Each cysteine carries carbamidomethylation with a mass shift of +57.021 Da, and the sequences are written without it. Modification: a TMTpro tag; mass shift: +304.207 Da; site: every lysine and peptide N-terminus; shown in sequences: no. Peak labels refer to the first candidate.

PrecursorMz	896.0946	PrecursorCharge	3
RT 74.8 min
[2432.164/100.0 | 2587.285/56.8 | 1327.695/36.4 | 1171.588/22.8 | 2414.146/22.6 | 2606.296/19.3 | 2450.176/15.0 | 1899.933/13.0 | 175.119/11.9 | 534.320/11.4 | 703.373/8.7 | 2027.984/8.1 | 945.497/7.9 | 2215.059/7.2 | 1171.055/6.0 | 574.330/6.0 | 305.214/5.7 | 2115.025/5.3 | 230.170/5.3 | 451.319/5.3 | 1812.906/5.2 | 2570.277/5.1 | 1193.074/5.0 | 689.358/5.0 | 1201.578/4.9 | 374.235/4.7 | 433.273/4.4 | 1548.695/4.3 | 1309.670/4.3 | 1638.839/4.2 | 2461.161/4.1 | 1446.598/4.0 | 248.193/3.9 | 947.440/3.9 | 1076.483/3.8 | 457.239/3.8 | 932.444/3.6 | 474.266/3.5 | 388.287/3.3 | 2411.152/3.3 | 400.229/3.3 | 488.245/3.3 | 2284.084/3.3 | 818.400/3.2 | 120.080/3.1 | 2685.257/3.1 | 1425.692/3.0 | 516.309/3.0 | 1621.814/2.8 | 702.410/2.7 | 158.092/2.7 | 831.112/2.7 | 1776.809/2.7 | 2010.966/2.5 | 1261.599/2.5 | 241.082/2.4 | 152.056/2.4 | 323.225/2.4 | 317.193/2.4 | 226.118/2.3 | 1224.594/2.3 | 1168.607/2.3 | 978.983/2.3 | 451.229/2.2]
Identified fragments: 158.09 is y1-NH3 | 175.12 is y1 | 305.21 is whole tag | 457.24 is y4-NH3 | 474.27 is y4 | 689.36 is b3-H3PO4 | 703.37 is y7 | 945.50 is y9 | 978.98 is b15-H3PO4^2 | 1171.59 is y11 | 1261.60 is b9-H3PO4 | 1327.70 is y12 | 1425.69 is y13-NH3 | 1621.81 is y15-NH3 | 1638.84 is y15 | 1812.91 is y17 | 1899.93 is y18 | 2010.97 is y19-H2O | 2027.98 is b16-H3PO4 | 2115.03 is b17-H3PO4 | 2215.06 is y20
Putative peptide: S[Phospho]WESSSPVDRPELEAASPTTR
Certainty: high, 98%
Other contenders: -
Mods: phosphorylation on S1
Theoretical neutral mass: 2685.2608 Da
Precursor error: +0.4 ppm
Backbone bonds with an ion: 10 of 20
Protein: Zinc finger C3HC-type protein 1 (Zc3hc1, Q80YV2)
Location: 353-373
Residues whose order the peaks leave open: W2-E3, P7-D9, P11-E12, L13-E14, A15-S17, P18-T20

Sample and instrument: Source organism: Mus musculus. The sample: material: chondrocytes; extract: phosphopeptide enriched (Fe-NTA); fraction: 08. Proteolysis: trypsin. Acquired on Orbitrap Fusion Lumos.